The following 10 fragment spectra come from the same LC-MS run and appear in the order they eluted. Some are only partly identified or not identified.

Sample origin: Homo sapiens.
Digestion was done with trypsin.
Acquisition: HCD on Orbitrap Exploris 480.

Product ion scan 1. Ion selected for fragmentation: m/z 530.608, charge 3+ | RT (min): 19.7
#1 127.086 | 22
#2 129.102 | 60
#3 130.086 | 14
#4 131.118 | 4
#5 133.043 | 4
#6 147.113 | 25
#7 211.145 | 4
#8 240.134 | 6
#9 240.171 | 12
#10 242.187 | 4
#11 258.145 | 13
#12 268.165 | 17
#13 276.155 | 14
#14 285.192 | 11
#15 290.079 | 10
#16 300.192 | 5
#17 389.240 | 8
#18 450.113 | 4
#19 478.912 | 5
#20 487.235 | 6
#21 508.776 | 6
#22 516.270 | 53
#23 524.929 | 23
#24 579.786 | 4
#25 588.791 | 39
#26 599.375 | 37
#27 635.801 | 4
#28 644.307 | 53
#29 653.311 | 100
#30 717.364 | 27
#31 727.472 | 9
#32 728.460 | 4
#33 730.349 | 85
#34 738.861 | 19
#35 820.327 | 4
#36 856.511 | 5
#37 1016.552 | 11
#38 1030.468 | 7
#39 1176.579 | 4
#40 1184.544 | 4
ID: LK[+43.0058]EC[+57.0215]C[+57.0215]EKPLLEK, probable
Cleavages seen: 10 of 11; Protein match: Albumin (ALB, P02768); Taxon: Homo sapiens; Stretches of unproven order: P8-L9
Fragment annotation:
* 129.102 = y1-H2O
* 130.086 = y1-NH3
* 133.043 = immonium C(cam)
* 147.113 = y1
* 211.145 = int. PL
* 258.145 = y2-H2O
* 268.165 = b2-NH3
* 276.155 = y2
* 285.192 = b2
* 290.079 = int. EC[+57.0215]
* 300.192 = y5++
* 389.240 = y3
* 450.113 = int. EC[+57.0215]C[+57.0215]
* 508.776 = y8++
* 524.929 = prec-NH3+++
* 579.786 = y9-H2O++
* 588.791 = y9++
* 599.375 = y5
* 644.307 = y10-H2O++
* 653.311 = y10++
* 727.472 = y6
* 730.349 = y11-NH3++
* 738.861 = y11++
* 856.511 = y7
* 1016.552 = y8
* 1176.579 = y9
* 1184.544 = b9-NH3

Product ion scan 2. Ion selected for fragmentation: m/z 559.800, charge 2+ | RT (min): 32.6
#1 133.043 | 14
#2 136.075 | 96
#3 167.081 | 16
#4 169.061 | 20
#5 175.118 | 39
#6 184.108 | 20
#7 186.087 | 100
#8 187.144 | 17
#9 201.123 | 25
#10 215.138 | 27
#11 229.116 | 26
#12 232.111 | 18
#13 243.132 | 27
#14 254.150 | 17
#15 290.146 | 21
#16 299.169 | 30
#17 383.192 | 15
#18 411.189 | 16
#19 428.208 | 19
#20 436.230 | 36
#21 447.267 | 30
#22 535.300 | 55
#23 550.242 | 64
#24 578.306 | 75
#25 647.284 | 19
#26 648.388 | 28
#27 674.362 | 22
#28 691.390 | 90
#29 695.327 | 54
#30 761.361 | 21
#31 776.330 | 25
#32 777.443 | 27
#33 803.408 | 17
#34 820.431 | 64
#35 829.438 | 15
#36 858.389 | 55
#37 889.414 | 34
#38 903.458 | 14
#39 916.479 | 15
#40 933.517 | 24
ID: ANLEIMTK[+43.0058]R, probable
Cleavages seen: 6 of 8; Protein match: HLA class II histocompatibility antigen, DR alpha chain (HLA-DRA, P01903); Taxon: Homo sapiens; Stretches of unproven order: A1-N2, T7-K8
Fragment annotation:
* 169.061 = b2-NH3
* 175.118 = y1
* 186.087 = b2
* 215.138 = int. LE-CO
* 243.132 = int. LE
* 299.169 = b3
* 411.189 = b4-NH3
* 428.208 = b4
* 447.267 = y3
* 578.306 = y4
* 674.362 = y5-NH3
* 691.390 = y5
* 803.408 = y6-NH3
* 820.431 = y6
* 933.517 = y7

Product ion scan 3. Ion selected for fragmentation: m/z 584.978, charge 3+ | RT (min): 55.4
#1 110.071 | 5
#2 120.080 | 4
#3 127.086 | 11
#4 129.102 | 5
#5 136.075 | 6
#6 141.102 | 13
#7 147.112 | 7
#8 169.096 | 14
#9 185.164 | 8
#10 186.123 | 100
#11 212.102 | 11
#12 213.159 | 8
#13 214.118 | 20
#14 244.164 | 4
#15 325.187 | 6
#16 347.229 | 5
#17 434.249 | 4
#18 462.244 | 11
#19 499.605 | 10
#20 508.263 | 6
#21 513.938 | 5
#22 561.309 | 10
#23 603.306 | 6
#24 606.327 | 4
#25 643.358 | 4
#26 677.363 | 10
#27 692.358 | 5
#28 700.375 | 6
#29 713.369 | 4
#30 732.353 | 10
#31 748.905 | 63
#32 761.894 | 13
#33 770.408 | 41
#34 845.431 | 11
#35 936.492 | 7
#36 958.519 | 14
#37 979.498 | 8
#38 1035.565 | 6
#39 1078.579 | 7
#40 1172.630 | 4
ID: none found

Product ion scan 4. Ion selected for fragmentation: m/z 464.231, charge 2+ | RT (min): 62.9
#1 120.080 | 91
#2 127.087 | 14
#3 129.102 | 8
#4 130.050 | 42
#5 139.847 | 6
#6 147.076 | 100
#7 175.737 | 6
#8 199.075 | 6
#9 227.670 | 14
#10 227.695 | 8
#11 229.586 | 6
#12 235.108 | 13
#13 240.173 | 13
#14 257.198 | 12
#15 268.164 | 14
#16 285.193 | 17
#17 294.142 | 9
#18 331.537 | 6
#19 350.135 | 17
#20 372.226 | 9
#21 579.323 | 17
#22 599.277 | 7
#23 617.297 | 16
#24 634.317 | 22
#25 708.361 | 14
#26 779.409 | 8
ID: K[+43.0058]LSFDFQ, likely or [+43.0058]-KLSFDFQ, unlikely
Protein match: Tryptophan--tRNA ligase, cytoplasmic (WARS1, P23381); Taxon: Homo sapiens
Fragment annotation, taking the likeliest candidate:
* 120.080 = immonium F
* 130.050 = y1-NH3
* 147.076 = y1
* 235.108 = int. SF
* 257.198 = a2
* 268.164 = b2-NH3
* 285.193 = b2
* 294.142 = y2
* 350.135 = int. SFD
* 372.226 = b3
* 617.297 = b5-NH3
* 634.317 = b5

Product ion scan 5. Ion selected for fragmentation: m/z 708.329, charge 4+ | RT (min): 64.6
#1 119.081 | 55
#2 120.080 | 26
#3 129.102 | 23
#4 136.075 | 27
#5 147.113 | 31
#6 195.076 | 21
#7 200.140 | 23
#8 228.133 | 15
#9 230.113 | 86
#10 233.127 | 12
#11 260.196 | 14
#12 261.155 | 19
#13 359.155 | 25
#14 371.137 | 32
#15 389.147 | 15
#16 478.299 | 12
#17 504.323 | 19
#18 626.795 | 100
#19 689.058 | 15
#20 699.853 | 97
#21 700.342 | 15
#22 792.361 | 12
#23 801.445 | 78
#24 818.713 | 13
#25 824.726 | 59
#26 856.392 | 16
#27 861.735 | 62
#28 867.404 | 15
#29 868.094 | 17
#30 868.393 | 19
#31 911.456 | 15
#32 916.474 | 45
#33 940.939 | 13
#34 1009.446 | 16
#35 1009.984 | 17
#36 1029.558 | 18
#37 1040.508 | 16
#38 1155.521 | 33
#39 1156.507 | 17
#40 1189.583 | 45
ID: TQEPTQQHFSVAQVFLNNYDAENK with a sodium ion in place of a proton (+21.982 Da) (unlocalised), possible
Fragment annotation:
* 120.080 = immonium F
* 129.102 = y1-H2O
* 136.075 = immonium Y
* 147.113 = y1
* 230.113 = b2
* 261.155 = y2
* 359.155 = b3
* 824.726 = y21+++
* 867.404 = y15++
* 940.939 = y16++

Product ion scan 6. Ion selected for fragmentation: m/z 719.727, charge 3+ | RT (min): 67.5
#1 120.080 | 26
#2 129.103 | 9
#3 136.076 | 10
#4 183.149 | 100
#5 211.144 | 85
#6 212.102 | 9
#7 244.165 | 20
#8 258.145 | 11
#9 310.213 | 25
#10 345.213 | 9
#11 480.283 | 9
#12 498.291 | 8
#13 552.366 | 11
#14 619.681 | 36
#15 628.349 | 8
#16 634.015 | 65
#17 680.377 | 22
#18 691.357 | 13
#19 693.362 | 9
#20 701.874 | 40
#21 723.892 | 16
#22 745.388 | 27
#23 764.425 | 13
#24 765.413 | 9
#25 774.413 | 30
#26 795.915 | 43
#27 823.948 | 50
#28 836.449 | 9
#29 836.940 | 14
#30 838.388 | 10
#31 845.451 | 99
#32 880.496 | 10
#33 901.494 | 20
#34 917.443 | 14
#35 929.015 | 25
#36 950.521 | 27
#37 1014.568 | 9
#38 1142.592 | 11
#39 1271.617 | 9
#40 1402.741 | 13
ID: SGIPIVTSPYQIHFTK[+43.0058]TPK, probable
Cleavages seen: 10 of 18; Protein match: Complement C3 (C3, P01024); Taxon: Homo sapiens; Stretches of unproven order: S1-I3, P4-I5, P9-Q11, F14-K16, P18-K19
Fragment annotation:
* 120.080 = immonium F
* 129.103 = y1-H2O
* 136.076 = immonium Y
* 183.149 = int. IP-CO
* 211.144 = int. IP
* 244.165 = y2
* 258.145 = b3
* 310.213 = int. PIV
* 345.213 = y3
* 498.291 = int. PIVTS
* 634.015 = y16+++
* 693.362 = y11-NH3++
* 701.874 = y11++
* 745.388 = y12++
* 764.425 = y6
* 795.915 = y13++
* 836.449 = y14-H2O++
* 836.940 = y14-NH3++
* 845.451 = y14++
* 901.494 = y7
* 950.521 = y16++
* 1014.568 = y8
* 1402.741 = y11

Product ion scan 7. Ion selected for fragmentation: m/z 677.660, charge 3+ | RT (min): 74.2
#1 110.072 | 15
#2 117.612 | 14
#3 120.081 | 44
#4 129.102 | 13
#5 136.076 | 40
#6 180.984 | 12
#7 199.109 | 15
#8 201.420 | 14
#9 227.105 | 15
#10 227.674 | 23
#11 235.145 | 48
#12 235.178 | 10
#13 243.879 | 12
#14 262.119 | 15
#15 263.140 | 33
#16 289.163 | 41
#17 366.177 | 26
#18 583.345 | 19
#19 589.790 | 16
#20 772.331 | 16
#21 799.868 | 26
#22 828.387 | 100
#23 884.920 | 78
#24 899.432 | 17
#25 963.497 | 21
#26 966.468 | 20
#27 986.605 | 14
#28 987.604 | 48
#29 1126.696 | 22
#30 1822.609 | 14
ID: VYIGSFWAQPLQNTDNR, carrying a sodium ion in place of a proton (+21.982 Da) at an undetermined site, possible
Fragment annotation:
* 120.081 = immonium F
* 136.076 = immonium Y
* 235.145 = a2
* 263.140 = b2
* 289.163 = y2
* 589.790 = y10++
* 799.868 = y13++
* 828.387 = y14++
* 884.920 = y15++
* 966.468 = y16++

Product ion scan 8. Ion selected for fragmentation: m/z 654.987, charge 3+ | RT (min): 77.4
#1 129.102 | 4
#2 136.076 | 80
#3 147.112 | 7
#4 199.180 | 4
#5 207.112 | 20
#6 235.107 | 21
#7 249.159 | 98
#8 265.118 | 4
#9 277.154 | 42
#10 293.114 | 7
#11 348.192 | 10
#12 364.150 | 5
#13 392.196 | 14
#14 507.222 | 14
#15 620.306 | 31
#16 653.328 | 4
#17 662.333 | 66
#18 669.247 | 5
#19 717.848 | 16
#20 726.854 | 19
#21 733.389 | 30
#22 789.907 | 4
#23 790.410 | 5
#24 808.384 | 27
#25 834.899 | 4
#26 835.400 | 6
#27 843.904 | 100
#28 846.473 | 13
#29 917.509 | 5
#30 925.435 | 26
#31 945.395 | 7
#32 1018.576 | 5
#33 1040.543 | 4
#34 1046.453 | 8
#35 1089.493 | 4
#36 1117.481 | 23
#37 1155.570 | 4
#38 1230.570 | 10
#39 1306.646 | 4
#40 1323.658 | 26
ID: LYAYEPADTALLLDNMK with a sodium ion in place of a proton (+21.982 Da) (unlocalised), probable
Protein match: Anterior gradient protein 2 homolog (AGR2, O95994); Taxon: Homo sapiens
Fragment annotation:
* 129.102 = y1-H2O
* 136.076 = immonium Y
* 147.112 = y1
* 207.112 = int. YA-CO
* 235.107 = int. YA
* 249.159 = a2
* 265.118 = int. YE-CO
* 277.154 = b2
* 293.114 = int. YE
* 348.192 = b3
* 364.150 = int. AYE
* 392.196 = y3
* 507.222 = y4
* 620.306 = y5
* 653.328 = y12-H2O++
* 662.333 = y12++
* 717.848 = y13-H2O++
* 726.854 = y13++
* 733.389 = y6
* 808.384 = b7
* 834.899 = y15-H2O++
* 835.400 = y15-H2O++ isotope
* 843.904 = y15++
* 846.473 = y7
* 917.509 = y8
* 925.435 = y16++
* 945.395 = b8
* 1089.493 = a10
* 1117.481 = b10
* 1155.570 = y10
* 1230.570 = b11
* 1323.658 = y12

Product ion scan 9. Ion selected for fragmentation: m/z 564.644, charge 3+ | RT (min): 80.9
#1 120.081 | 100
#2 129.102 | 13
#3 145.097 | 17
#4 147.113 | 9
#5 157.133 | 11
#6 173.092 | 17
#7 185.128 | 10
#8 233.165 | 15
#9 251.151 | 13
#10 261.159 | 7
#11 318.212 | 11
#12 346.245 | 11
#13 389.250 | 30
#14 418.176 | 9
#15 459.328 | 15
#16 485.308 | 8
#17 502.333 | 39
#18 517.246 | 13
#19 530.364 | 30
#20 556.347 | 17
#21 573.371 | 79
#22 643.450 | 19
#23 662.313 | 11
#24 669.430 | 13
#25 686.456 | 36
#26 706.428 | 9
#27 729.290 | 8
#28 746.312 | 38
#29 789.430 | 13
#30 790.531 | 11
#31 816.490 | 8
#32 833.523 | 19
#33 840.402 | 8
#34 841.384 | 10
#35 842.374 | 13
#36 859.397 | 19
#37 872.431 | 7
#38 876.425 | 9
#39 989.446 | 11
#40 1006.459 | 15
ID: TAMNVNDLFLAIAK[+43.0058]K, probable
Cleavages seen: 11 of 14; Protein match: Ras-related protein Rab-5B (RAB5B, P61020); Taxon: Homo sapiens; Stretches of unproven order: T1-A2, M3-N4, N6-D7
Fragment annotation:
* 120.081 = immonium F
* 129.102 = y1-H2O
* 145.097 = a2
* 147.113 = y1
* 157.133 = int. LA-CO
* 173.092 = b2
* 185.128 = int. LA
* 233.165 = int. LF-CO
* 261.159 = int. LF
* 318.212 = y2
* 389.250 = y3
* 418.176 = b4
* 485.308 = y4-NH3
* 502.333 = y4
* 517.246 = b5
* 556.347 = y5-NH3
* 573.371 = y5
* 669.430 = y6-NH3
* 686.456 = y6
* 729.290 = b7-NH3
* 746.312 = b7
* 816.490 = y7-NH3
* 833.523 = y7
* 841.384 = b8-H2O
* 842.374 = b8-NH3
* 859.397 = b8
* 989.446 = b9-NH3
* 1006.459 = b9

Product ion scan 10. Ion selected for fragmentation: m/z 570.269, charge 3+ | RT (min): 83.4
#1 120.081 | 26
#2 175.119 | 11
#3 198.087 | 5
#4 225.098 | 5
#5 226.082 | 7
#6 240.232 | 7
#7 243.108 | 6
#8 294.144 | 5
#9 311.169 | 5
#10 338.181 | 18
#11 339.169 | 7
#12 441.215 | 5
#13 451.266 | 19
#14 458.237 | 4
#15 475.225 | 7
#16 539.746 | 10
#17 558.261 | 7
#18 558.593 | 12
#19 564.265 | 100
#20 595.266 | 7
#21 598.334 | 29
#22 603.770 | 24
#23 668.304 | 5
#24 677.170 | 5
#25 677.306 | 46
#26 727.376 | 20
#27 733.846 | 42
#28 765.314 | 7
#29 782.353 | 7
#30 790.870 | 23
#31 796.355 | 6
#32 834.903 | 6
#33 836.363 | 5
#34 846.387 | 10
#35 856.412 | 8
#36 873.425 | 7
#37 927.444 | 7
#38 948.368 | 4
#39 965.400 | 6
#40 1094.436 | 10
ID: QNLFQEAEEFLYR with a sodium ion in place of a proton (+21.982 Da) (unlocalised), probable
Protein match: Proteasome activator complex subunit 2 (PSME2, Q9UL46); Taxon: Homo sapiens
Fragment annotation:
* 120.081 = immonium F
* 175.119 = y1
* 225.098 = b2-H2O
* 226.082 = b2-NH3
* 243.108 = b2
* 338.181 = y2
* 339.169 = b3-NH3
* 451.266 = y3
* 539.746 = y8++
* 564.265 = prec-H2O+++
* 595.266 = y9-NH3++
* 598.334 = y4
* 603.770 = y9++
* 668.304 = y10-H2O++
* 677.306 = y10++
* 727.376 = y5
* 733.846 = y11++
* 765.314 = b6-NH3
* 790.870 = y12++
* 836.363 = b7-NH3
* 856.412 = y6
* 927.444 = y7
* 965.400 = b8-NH3
* 1094.436 = b9-NH3